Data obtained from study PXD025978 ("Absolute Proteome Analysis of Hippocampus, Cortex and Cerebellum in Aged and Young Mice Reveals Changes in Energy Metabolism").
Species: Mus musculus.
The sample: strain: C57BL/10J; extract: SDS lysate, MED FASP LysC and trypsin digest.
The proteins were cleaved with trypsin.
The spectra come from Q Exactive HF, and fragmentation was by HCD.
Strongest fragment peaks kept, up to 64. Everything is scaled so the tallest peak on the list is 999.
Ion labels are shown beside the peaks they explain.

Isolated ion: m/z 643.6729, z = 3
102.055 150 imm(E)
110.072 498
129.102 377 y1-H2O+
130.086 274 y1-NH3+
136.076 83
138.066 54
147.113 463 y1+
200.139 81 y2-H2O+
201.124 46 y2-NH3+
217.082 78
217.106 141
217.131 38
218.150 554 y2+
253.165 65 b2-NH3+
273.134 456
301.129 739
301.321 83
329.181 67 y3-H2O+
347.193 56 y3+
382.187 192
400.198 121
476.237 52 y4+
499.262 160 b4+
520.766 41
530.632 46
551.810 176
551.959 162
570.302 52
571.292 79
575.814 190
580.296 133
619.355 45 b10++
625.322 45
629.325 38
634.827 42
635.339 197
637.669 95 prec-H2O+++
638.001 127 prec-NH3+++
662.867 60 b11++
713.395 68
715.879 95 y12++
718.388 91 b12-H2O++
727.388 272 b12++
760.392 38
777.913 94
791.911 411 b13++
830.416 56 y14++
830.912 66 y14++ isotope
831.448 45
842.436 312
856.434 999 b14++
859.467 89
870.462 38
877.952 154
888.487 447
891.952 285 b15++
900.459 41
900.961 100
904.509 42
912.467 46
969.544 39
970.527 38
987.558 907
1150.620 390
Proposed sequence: LRNDVERLQLSEEEAK
Assignment confidence: 0.99
Other contenders: none close
Formula: C80H137N25O30 | Calculated monoisotopic mass: 1927.9963 Da | Bonds covered: 8 of 15 | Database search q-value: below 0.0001 | Stretches of unproven order: L1-R2, N3-D4, V5-L10